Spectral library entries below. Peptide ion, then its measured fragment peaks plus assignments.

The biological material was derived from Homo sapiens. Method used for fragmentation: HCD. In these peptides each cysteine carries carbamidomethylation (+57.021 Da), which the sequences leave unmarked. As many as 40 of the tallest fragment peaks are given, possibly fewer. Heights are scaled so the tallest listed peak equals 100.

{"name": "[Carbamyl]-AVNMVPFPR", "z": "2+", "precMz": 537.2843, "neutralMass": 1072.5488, "mass_to_charge": [115.051, 120.081, 129.103, 133.061, 136.076, 143.118, 147.113, 149.046, 167.056, 168.056, 171.113, 175.119, 186.124, 214.119, 218.096, 223.064, 239.095, 246.092, 255.146, 272.172, 285.157, 299.062, 301.060, 328.163, 344.977, 345.160, 360.028, 399.208, 415.041, 416.038, 417.033, 454.972, 459.203, 470.245, 496.986, 504.105, 516.294, 615.362, 746.403, 860.446], "ab": [15, 24, 9, 7, 5, 10, 5, 6, 21, 5, 9, 3, 6, 43, 5, 5, 8, 8, 14, 11, 12, 64, 17, 36, 5, 13, 7, 5, 9, 17, 9, 6, 13, 5, 6, 4, 100, 33, 17, 39], "ion": ["b1", "imm(F)", "", "", "", "", "", "", "", "", "", "y1", "a2", "b2", "internal NM-CO", "", "", "internal NM", "y2-NH3", "y2", "", "", "", "b3", "", "internal VNM", "", "", "", "", "", "", "b4", "", "", "", "y4", "y5", "y6", "y7"]}
P(correct): 99%

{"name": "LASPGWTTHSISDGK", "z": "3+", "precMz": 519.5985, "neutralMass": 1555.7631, "mass_to_charge": [101.072, 110.072, 120.082, 129.103, 130.087, 143.119, 147.114, 155.082, 157.098, 157.135, 159.077, 159.092, 171.114, 185.094, 185.130, 199.182, 204.135, 207.114, 219.150, 224.104, 235.109, 272.162, 406.196, 429.213, 429.547, 566.279, 594.789, 606.313, 629.844, 630.347, 643.315, 659.375, 685.364, 685.865, 687.334, 693.874, 694.374, 743.369, 844.422, 945.469], "ab": [27, 18, 41, 73, 37, 100, 61, 14, 24, 81, 19, 28, 24, 19, 80, 17, 80, 51, 18, 24, 18, 15, 21, 20, 20, 13, 22, 20, 24, 26, 39, 16, 14, 16, 15, 17, 18, 17, 15, 18], "ion": ["", "imm(H)", "", "y1-H2O", "y1-NH3", "", "y1", "internal PG", "internal SP-CO", "a2", "internal AS", "imm(W)", "", "internal SP", "b2", "", "y2", "", "", "", "", "b3", "y4", "y12+++", "y12+++ M+1", "y10++", "y11++", "y6", "", "", "y12++", "", "", "", "", "", "", "y7", "y8", "y9"]}
P(correct): 99%

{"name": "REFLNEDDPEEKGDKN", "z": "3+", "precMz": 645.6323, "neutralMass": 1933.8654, "mass_to_charge": [129.103, 133.062, 199.109, 227.105, 315.043, 356.147, 392.697, 401.704, 429.248, 433.218, 441.209, 449.721, 450.212, 458.725, 471.992, 484.243, 496.996, 516.241, 518.312, 546.308, 561.302, 607.619, 639.955, 656.296, 660.349, 690.345, 784.391, 789.395, 819.391, 837.870, 838.374, 899.419, 901.922, 902.410, 904.422, 916.443, 1001.446, 1002.426, 1019.451, 1374.585], "ab": [20, 19, 7, 10, 7, 6, 20, 8, 5, 21, 7, 9, 16, 78, 6, 5, 7, 13, 6, 33, 7, 7, 14, 10, 31, 11, 15, 13, 9, 8, 9, 6, 11, 8, 28, 27, 7, 10, 100, 5], "ion": ["", "y1", "internal PE-CO", "internal PE", "", "internal PEE", "", "", "internal KGDK", "b3", "", "y8-H2O++", "y8-NH3++", "y8++", "", "internal PEEK", "", "y9++", "a4", "b4", "y5", "", "parent-NH3+++", "internal PEEKGD", "b5", "y6", "", "b6", "y7", "b14++", "b14++ M+1", "y8-NH3", "b15++", "", "b7", "y8", "b8-H2O", "b8-NH3", "b8", "b11"]}
P(correct): 99%